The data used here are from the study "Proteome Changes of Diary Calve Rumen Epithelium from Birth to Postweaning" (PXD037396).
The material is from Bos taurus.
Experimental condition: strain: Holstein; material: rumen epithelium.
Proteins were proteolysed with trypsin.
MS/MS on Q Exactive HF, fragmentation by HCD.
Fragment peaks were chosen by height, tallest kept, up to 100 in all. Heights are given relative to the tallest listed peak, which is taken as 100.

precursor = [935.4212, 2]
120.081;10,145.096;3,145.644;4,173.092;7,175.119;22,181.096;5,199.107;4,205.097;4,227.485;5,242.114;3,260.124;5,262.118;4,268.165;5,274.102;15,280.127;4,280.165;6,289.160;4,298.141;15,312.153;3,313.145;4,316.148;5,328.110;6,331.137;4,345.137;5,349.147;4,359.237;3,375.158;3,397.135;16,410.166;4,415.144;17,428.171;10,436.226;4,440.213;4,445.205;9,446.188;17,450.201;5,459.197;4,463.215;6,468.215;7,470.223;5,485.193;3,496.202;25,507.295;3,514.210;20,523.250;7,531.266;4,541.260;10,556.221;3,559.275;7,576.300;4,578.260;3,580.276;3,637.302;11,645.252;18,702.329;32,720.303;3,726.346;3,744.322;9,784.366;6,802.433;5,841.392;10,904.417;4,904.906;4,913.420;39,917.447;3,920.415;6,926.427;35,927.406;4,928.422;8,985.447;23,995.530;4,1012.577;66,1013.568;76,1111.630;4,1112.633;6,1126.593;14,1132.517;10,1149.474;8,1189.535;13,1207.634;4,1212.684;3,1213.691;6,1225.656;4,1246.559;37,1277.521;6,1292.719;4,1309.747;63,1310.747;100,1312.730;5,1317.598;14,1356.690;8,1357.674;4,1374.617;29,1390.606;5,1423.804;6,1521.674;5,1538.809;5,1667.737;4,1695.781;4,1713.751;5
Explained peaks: 1246.56 y14 | 926.43 precursor-18^2+ | 1374.62 y16 | 985.45 y11 | 175.12 y1 | 1317.60 y15 | 1189.54 y13 | 637.30 y7 | 841.39 y9 | 120.08 Imm-F | 1132.52 y12 | 928.42 y10 | 784.37 y8 | 1521.67 y17 | 436.23 y4 | 289.16 y3 | 205.10 b2 | 262.12 internal GFG | 331.14 b4-18 | 349.15 b4 | 720.30 b9-18 | 580.28 y6
Candidates, best first:
#1 FGSGFGAGGFGSGFGGSFGGR, probability 99%
Modifications: none
Mass error: +2.6 ppm
Cleavages seen: 16 of 20
Source protein: KRT4 protein (KRT4, A4IFP2)
Location: 86-106
Measured neutral mass: 1868.828 Da
Peptide ends: one end was not made by the enzyme